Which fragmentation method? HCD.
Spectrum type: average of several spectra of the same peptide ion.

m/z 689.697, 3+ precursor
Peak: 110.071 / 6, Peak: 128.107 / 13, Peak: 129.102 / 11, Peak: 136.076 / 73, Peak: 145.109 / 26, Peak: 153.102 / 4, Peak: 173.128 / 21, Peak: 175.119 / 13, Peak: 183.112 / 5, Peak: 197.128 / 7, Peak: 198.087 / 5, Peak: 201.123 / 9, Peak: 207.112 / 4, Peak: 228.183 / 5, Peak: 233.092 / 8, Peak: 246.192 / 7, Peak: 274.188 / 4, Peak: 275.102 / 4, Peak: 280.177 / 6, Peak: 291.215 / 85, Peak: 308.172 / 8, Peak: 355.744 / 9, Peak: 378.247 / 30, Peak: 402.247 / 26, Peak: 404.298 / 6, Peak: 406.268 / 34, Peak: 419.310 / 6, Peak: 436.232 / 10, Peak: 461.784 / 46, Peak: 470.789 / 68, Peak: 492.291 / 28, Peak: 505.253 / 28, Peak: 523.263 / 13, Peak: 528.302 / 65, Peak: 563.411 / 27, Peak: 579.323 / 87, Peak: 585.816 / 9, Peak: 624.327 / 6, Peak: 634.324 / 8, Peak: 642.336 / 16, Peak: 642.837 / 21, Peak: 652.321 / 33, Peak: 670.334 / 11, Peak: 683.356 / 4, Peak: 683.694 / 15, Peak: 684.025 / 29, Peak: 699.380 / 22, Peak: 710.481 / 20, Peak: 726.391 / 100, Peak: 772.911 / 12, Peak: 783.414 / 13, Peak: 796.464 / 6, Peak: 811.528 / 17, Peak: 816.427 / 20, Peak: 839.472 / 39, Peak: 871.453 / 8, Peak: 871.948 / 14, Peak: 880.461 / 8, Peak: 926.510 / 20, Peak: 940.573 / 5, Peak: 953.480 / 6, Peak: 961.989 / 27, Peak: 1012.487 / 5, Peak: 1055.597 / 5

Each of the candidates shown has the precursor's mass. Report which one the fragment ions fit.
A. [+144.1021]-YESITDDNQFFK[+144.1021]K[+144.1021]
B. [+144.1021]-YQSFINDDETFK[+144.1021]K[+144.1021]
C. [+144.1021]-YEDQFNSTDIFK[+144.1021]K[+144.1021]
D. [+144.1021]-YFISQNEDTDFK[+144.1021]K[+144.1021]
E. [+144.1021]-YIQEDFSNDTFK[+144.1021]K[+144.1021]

B, sequence [+144.1021]-YQSFINDDETFK[+144.1021]K[+144.1021].

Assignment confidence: 0.99
Ions assigned: Imm-Y 136.076, cleaved tag 145.109, y1-NH3 274.188, a1 280.177, y1 291.215, b1 308.172, y3++ 355.744, y4++ 406.268, b2 436.232, y5-H2O++ 461.784, y5++ 470.789, b3-H2O 505.253, b3 523.263, y6++ 528.302, y2 563.411, y7++ 585.816, y8-NH3++ 634.324, a4 642.336, y8++ 642.837, b4-H2O 652.321, b4 670.334, prec-H2O+++ 683.694, prec-NH3+++ 684.025, y9++ 699.380, y3 710.481, y10++ 772.911, b5 783.414, y4 811.528, y11++ 816.427, y12-H2O++ 871.453, y12-NH3++ 871.948, y12++ 880.461, y5 940.573, b7 1012.487, y6 1055.597